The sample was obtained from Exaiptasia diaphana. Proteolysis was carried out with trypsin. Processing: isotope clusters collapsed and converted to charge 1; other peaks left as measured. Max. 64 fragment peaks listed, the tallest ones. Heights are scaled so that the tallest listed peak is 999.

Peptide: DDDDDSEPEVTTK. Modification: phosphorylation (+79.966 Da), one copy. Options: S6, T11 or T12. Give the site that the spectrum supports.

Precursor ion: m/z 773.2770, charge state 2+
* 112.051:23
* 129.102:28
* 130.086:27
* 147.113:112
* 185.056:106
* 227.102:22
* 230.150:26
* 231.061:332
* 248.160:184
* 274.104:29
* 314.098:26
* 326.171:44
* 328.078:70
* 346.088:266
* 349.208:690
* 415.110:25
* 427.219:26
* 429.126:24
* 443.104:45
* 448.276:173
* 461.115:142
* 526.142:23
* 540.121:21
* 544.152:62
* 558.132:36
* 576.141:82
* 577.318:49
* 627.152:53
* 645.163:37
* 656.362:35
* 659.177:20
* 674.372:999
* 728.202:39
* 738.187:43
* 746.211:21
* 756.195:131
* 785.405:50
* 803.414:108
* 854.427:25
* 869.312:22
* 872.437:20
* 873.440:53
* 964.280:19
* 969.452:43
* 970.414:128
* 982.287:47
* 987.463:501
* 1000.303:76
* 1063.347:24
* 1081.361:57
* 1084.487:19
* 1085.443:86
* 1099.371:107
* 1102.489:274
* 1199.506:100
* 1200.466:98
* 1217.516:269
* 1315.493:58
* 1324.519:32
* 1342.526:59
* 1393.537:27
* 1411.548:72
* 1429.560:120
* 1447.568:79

The site that agrees with y3 at 349.208, y4 at 448.276 and y6 at 674.372 is S6 and not T11. With the modification on S6 there is a fit to y2 at 248.160, y3 at 349.208 and y6 at 674.372; with it on T12 there is not. Site: S6. Peptide: DDDDDS(+79.97)EPEVTTK.

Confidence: near certain, 99%
Marked peaks:
y1-H2O	129.102
y1-NH3	130.086
y1	147.113
EP internal	227.102
y2-H2O	230.150
b2	231.061
y2	248.160
PEV internal	326.171
b3-H2O	328.078
b3	346.088
y3	349.208
PEVT internal	427.219
b4-H2O	443.104
y4	448.276
b4	461.115
b5-H2O	558.132
b5	576.141
y5	577.318
b6-H3PO4	645.163
y6-H2O	656.362
y6	674.372
y7-H2O	785.405
y7	803.414
y8-H3PO4	872.437
y8	970.414
y9-H3PO4	987.463
b9-H3PO4	1000.303
y9	1085.443
b10-H3PO4	1099.371
y10-H3PO4	1102.489
y10	1200.466
y11-H3PO4	1217.516
y11	1315.493